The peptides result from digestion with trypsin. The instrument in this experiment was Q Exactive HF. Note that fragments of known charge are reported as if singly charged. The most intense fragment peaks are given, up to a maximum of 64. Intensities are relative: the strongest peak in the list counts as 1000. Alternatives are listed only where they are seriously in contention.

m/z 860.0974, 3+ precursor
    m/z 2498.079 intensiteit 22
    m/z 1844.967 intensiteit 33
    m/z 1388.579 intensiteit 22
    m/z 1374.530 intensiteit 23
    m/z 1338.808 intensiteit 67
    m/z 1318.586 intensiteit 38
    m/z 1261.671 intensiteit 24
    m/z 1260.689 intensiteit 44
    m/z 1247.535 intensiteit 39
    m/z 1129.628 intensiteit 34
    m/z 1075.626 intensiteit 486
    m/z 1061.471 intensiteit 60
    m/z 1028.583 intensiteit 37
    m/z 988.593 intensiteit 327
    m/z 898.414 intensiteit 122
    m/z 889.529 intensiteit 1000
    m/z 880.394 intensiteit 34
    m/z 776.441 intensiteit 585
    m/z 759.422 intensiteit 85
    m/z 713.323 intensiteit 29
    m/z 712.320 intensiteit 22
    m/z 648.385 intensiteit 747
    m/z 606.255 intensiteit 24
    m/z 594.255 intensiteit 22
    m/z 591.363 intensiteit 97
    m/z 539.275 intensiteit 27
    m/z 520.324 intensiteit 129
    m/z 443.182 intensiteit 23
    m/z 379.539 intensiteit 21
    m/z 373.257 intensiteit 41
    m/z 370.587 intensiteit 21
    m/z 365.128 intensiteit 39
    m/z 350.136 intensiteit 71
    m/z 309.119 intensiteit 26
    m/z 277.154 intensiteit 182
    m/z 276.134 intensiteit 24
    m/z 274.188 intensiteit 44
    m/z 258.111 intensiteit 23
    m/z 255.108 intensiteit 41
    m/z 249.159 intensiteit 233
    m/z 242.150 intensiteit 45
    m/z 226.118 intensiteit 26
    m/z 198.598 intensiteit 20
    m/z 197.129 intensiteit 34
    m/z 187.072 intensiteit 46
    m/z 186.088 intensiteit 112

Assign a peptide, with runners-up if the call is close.
YLFGC[Carbamidomethyl]ASVYGEANASVIQGAFVVR (0.99)

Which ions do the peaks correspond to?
{"y2 +VR": 274.188, "y3 +V": 373.257, "y4 +F": 520.324, "y5 +A": 591.363, "y6 +G": 648.385, "y7 +Q": 776.441, "y8 +I": 889.529, "y9 +V": 988.593, "y10 +S": 1075.626, "b2 +YL": 277.154, "b6": 712.320, "b8 +SV": 898.414, "b9 +Y": 1061.471, "b11 +GE": 1247.535, "b12 +A": 1318.586, "y7-NH3": 759.422, "y11-NH3": 1129.628, "b8-H2O": 880.394, "a2": 249.159, "int. AN": 186.088, "int. GE": 187.072, "int. IQ": 242.150, "int. GEA": 258.111, "int. GAF": 276.134, "int. YGE": 350.136, "int. FGC[Carbamidomethyl]": 365.128}

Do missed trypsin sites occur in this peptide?
No missed cleavages.

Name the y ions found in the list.
y2, y3, y4, y5, y6, y7, y8, y9 and y10.